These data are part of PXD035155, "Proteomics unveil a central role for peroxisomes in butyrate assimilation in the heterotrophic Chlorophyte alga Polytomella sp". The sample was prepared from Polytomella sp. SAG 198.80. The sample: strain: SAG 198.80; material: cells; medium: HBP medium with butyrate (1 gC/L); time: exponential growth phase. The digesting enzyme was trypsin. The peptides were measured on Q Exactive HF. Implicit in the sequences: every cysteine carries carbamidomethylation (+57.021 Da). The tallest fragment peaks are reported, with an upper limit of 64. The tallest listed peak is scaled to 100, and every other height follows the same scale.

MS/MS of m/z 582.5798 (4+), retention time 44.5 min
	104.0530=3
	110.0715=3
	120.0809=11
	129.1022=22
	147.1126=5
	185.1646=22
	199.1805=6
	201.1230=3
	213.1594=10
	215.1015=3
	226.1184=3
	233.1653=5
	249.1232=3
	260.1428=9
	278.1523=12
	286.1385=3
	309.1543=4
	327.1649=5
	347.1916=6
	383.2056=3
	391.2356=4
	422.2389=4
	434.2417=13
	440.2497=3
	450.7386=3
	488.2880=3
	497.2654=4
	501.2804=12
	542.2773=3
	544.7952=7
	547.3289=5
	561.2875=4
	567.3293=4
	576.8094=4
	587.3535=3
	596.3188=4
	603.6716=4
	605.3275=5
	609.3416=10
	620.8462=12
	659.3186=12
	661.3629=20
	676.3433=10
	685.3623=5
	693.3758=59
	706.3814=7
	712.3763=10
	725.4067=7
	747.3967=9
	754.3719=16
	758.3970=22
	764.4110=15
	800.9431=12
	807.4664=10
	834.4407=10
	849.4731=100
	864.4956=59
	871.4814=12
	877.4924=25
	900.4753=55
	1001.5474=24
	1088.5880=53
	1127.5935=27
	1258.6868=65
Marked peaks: imm(M) 104.0530, imm(H) 110.0715, imm(F) 120.0809, y1-H2O 129.1022, y1 147.1126, a2 185.1646, internal LS 201.1230, b2 213.1594, internal PGA 226.1184, y2-H2O 260.1428, y2 278.1523, internal PGAT 327.1649, y4 434.2417, internal PGATL 440.2497, internal PGATLG 497.2654, y9²⁺ 501.2804, y10²⁺ 544.7952, y5 547.3289, y18³⁺ 609.3416, y12-H2O²⁺ 620.8462, y16²⁺ 800.9431, y7 807.4664, b17²⁺ 834.4407, y17²⁺ 849.4731, y8 864.4956, y9 1001.5474, y10 1088.5880, y12 1258.6868
Ranked matches:
- VLASMKPGATLGLSHGFLLGVMK [0.99]
PTMs: none
Monoisotopic mass: 2326.2905 Da
Error: -0.2 ppm
Matched intensity: 57%
Bond coverage: 14 of 22
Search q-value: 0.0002
From protein: Acetohydroxy-acid reductoisomerase (PPAR00522_LOCUS1196, A0A7S0UNF4)